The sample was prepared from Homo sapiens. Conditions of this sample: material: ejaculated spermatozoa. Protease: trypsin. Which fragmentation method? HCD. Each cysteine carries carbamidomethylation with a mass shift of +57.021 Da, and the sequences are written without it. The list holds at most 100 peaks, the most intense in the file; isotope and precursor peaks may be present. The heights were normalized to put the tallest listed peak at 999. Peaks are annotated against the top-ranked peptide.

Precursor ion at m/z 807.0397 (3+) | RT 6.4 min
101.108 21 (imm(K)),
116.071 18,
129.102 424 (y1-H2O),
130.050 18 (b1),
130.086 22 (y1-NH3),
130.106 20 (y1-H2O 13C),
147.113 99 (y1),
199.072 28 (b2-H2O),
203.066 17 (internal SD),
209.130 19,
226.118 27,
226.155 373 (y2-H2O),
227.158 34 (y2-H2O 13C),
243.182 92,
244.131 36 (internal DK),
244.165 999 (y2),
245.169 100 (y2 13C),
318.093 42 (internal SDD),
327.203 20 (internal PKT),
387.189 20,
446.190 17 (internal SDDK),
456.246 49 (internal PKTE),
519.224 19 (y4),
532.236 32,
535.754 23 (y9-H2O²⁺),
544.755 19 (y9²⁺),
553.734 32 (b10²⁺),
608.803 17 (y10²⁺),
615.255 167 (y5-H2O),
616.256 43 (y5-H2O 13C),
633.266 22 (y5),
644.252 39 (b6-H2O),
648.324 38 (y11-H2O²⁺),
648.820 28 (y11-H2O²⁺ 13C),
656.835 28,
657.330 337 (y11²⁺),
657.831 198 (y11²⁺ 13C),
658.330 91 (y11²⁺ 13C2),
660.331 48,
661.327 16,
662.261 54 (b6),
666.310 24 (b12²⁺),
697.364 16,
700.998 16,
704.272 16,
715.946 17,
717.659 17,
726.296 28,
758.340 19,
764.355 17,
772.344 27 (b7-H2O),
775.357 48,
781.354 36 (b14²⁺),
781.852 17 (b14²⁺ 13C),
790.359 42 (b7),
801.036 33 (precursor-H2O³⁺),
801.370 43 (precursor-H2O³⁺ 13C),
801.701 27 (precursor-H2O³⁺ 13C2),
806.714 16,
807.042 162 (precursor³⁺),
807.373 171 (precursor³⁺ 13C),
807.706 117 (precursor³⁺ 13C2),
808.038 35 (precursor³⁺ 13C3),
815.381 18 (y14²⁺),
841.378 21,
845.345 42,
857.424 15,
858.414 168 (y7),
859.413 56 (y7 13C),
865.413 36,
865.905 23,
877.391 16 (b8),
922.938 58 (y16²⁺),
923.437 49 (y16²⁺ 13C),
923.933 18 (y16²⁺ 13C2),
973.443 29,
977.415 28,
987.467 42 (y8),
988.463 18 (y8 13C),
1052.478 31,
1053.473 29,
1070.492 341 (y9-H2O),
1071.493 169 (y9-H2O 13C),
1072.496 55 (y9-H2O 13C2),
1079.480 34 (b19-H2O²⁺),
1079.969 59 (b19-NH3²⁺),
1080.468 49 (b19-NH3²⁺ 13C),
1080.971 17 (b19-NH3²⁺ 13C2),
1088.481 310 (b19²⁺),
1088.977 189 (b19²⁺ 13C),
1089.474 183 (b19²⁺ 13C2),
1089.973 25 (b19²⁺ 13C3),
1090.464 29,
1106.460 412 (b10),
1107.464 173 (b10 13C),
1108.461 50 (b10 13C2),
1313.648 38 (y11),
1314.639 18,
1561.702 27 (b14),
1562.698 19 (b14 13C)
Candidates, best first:
  [Acetyl]-SSDDKSKSNDPKTEPKNCDPK | high
Mods: acetylation on the N-terminus | Share of listed intensity explained: 89% | Protein: Late cornified envelope-like proline-rich protein 1 (LELP1, Q5T871)